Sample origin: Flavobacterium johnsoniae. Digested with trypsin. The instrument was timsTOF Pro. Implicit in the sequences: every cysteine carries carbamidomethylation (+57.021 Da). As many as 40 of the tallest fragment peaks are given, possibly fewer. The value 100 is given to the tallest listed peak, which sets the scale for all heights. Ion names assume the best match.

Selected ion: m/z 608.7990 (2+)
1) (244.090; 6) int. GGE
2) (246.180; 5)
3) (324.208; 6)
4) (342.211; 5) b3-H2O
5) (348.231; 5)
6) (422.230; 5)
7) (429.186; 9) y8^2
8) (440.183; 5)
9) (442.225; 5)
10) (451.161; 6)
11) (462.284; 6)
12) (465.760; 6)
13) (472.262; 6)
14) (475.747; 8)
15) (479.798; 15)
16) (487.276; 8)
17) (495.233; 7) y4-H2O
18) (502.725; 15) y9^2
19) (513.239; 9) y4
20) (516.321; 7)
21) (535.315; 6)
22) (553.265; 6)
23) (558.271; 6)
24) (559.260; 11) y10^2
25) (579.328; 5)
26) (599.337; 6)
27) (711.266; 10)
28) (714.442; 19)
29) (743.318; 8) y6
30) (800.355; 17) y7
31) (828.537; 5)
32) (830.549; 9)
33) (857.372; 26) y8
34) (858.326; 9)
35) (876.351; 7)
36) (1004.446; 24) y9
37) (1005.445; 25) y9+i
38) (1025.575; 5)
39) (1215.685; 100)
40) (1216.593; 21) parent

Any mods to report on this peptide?
No reportable modification.

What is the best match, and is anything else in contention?
VIFGGETNHDK (confidence 99%)

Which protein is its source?
Aldehyde dehydrogenase (SAMN05444388_102244, A0A1M6XF34), residues 287 to 297.

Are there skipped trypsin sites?
Zero missed sites.

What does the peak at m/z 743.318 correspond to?
Assignment for m/z 743.318: y6, i.e. the last 6 residues (ETNHDK), charge 1+.

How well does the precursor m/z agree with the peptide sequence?
The expected m/z is 608.8015, making the error -4.1 ppm.